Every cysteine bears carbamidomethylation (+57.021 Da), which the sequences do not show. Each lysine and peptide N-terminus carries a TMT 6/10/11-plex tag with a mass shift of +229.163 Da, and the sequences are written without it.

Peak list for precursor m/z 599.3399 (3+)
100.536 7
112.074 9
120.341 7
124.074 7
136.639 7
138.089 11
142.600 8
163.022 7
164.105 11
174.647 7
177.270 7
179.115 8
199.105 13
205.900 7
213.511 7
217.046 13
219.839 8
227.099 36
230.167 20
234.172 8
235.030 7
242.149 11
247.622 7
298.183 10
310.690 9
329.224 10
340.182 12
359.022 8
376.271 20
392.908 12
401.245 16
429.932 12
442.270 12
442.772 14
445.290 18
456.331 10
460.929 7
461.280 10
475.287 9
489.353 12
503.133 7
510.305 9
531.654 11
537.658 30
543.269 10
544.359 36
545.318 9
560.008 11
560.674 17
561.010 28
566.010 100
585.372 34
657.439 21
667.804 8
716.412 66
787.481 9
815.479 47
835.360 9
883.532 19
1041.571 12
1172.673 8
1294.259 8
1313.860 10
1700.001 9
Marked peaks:
- y(1) +K, 376.271
- y(2) +S[Phospho], 543.269
- b(2) +LI, 456.331
- b(3) +E, 585.372
- b(4) +M, 716.412
- b(5) +V, 815.479
- b(7) +PE, 1041.571
- y(2)-98, 445.290
- y(3)-98, 544.359
- y(4)-98, 657.439
- y(4)-98^2, 329.224
- y(6)-98, 883.532
- y(6)-98^2, 442.270
- a(5), 787.481
- int(PEI), 340.182
- cleaved tag, 230.167
Peptide call: LIEMVPEIVS[Phospho]K
Confidence in the match: very high
Chemical formula: C73[13C]8H141N14[15N]2O24PS | Calculated mass: 1794.9972 Da | Error: +0.4 ppm | Explained intensity: 37% | Bond coverage: 7 of 10 | Source protein: Uncharacterized conserved protein, YTFJ B.subtilis ortholog (CA_C3264, Q97E52) | Residues: 105-115 | Species: Clostridium acetobutylicum | Order not shown by the fragments: L1-I2, P6-E7, I8-V9

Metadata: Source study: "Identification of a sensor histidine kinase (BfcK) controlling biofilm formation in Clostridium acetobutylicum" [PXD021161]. organism=Clostridium acetobutylicum. The sample was digested using trypsin. Instrument used: Q Exactive. Fragmentation used: HCD.